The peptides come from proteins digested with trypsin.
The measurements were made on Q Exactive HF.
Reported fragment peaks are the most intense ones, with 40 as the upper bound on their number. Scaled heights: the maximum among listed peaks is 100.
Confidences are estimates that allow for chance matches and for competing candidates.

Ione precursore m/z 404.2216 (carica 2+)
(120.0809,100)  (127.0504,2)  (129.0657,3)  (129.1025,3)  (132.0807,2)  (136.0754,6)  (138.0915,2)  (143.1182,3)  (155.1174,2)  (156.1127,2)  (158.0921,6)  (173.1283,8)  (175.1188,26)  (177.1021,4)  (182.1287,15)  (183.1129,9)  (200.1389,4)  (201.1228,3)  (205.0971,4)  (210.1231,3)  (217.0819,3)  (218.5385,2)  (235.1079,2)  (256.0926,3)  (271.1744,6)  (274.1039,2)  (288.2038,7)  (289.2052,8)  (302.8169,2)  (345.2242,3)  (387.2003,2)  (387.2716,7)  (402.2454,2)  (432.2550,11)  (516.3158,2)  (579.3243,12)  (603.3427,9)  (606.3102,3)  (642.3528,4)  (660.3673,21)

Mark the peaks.
175.12: y1 +R
288.20: y2 +L
387.27: y3 +V
516.32: y4 +E
603.34: y5 +S
660.37: y6 +G
205.10: b2 +FG
158.09: y1-17
271.17: y2-17
642.35: y6-18
177.10: a2
217.08: int. SE
256.09: int. GSE-18
274.10: int. GSE
120.08: imm. F

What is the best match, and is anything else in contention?
FGSEVLR (0.99)